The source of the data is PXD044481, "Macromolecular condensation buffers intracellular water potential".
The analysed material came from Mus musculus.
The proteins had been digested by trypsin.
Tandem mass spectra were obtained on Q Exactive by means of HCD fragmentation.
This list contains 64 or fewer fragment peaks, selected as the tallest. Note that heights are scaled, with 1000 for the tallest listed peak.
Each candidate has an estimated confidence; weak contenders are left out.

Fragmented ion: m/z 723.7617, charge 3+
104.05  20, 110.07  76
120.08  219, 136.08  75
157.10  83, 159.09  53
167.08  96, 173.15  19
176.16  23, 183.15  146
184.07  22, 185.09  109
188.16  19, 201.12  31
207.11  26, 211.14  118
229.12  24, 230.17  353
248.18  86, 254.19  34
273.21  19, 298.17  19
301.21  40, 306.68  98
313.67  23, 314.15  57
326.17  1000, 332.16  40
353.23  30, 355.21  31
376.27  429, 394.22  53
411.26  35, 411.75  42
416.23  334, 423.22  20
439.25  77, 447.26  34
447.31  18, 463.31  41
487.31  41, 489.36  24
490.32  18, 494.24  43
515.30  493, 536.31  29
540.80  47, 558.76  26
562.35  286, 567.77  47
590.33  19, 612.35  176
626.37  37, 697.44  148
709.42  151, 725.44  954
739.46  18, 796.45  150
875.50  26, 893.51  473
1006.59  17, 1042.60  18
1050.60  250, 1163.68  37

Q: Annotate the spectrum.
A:
120.08: Imm-F
157.10: int. PS-CO
159.09: Imm-W
167.08: int. PS-H2O
183.15: int. PL-CO
185.09: int. PS
201.12: int. LD-CO
211.14: int. PL
229.12: int. LD
230.17: intact tag
273.21: a_1
298.17: int. LPS
301.21: b_1
314.15: int. PSF-H2O
326.17: int. PLD
332.16: int. PSF
355.21: y_3^2
376.27: y_1
411.26: int. LLPS
416.23: b_2
439.25: int. LPLD
447.26: y_5^2
487.31: a_3
515.30: b_3
536.31: int. PLPLD
562.35: y_2
612.35: b_4
697.44: a_5
709.42: y_3
725.44: b_5
796.45: y_4
875.50: y_5-H2O
893.51: y_5
1006.59: y_6
1050.60: b_8
1163.68: b_9

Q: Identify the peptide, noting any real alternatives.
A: [TMT6plex]-ADVPLPLDLLPSFWK[TMT6plex] [confident, 99%]

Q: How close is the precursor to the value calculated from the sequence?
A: -0.8 ppm, based on a calculated m/z of 723.7623.